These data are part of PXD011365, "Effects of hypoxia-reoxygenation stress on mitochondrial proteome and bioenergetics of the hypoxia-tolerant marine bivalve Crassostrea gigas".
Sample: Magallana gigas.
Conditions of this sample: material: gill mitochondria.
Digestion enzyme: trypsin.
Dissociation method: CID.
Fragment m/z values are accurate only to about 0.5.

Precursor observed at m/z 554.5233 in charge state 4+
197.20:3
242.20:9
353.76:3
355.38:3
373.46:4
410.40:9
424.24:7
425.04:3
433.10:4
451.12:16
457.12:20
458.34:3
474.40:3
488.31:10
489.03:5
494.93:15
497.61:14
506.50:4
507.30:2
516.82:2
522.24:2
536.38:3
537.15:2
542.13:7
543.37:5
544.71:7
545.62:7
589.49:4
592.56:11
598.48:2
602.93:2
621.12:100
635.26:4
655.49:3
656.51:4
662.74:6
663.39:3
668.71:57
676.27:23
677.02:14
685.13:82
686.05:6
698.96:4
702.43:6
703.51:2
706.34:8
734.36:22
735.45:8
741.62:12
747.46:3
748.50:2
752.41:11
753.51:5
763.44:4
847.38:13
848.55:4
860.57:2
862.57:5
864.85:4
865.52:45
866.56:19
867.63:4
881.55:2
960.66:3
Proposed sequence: VIKDFMIQGGDFDKADGSGSK
Confidence: 99%
Modifications: none
Formula: C96H151N25O33S
Theoretical neutral mass: 2214.0627 Da
Precursor error: +0.6 ppm
Explained intensity: 54%
Bonds covered: 6 of 20
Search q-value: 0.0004
Precursor neutral mass: 2214.064 Da
Order not fixed by the main ion series: V1-I2, K3-M6, G10-K14, A15-K21
Assigned peaks:
| m/z | ion |
|---|---|
| 621.12 | y_7 |
| 592.56 | y_12(2+) |
| 685.13 | y_14(2+) |
| 457.12 | y_14(3+) |
| 741.62 | y_15(2+) |
| 494.93 | y_15(3+) |
| 668.71 | y_19(3+) |
| 734.36 | b_6 |
| 847.38 | b_7 |
| 488.31 | b_8(2+) |
| 497.61 | y_10-H2O(2+) or y_10-NH3(2+) |
| 735.45 | b_6 iso1 |
| 848.55 | b_7 iso1 |